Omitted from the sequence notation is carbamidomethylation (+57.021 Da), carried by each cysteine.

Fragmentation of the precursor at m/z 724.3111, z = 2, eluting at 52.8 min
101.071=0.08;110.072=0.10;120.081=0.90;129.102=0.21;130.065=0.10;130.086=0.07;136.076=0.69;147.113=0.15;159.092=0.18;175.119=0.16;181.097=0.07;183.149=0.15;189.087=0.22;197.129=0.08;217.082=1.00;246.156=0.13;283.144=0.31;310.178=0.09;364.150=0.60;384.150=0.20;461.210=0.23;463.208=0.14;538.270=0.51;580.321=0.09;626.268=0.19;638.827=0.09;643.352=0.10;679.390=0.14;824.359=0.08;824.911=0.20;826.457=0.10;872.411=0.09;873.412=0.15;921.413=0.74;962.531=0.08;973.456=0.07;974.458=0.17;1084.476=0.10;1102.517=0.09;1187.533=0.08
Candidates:
- SEFYPGNDPMYK [99%]
Modified residues: none
Bond coverage: 7 of 11
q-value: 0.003
Organism: Ectocarpus siliculosus
Precursor neutral mass: 1446.608 Da
Peak labels: 120.08 (imm(F)), 129.10 (y1-H2O), 130.09 (y1-NH3), 136.08 (imm(Y)), 147.11 (y1), 189.09 (a2), 217.08 (b2), 310.18 (y2), 364.15 (b3), 384.15 (PGND internal), 461.21 (y8++), 538.27 (y4), 824.36 (y7), 921.41 (y8), 1084.48 (y9)
Another precursor seems to contribute: RTPPAGVFYQGWSATPIANGSLGHDIHHPRGDAK [z=5] - 580.32 (b6), 643.35 (y6), 679.39 (b7), 826.46 (b8)

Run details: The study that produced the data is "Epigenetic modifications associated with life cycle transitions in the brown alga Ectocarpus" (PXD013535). Derived from Ectocarpus siliculosus. Sample conditions: strain: Ec32; material: histones from isolated nuclei; extract: acid-extracted histones, SDS-PAGE gel band, protease digest. Enzyme: trypsin. Instrument = Q Exactive HF-X; fragmentation = HCD.